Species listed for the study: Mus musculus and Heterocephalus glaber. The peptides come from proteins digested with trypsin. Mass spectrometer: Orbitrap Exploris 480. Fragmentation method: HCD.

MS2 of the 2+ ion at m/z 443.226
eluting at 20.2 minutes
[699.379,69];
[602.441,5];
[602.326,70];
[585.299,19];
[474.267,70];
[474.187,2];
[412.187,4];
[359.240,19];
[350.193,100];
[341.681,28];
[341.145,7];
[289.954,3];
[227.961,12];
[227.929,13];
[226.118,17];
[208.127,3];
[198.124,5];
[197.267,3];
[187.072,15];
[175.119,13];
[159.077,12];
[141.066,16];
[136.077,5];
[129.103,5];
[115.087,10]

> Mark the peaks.
a2 (159.077), y1 (175.119), b2 (187.072), internal PQ-28 (198.124), internal PQ (226.118), internal DPQ (341.145), y6-17^2+ (341.681), y6^2+ (350.193), y3 (359.240), b4 (412.187), y4 (474.267), y5-17 (585.299), y5 (602.326), y6 (699.379)

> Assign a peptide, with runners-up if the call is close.
#1 ADPQDALR [confident]

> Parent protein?
Geranylgeranyl transferase type-2 subunit alpha (Rabggta, A0AAX6QHM1, Heterocephalus glaber), residues 239 to 246.

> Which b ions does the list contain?
b2 and b4.

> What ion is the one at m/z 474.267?
At m/z 474.267 the ion is y4, which denotes the last 4 residues (DALR), charge 1+.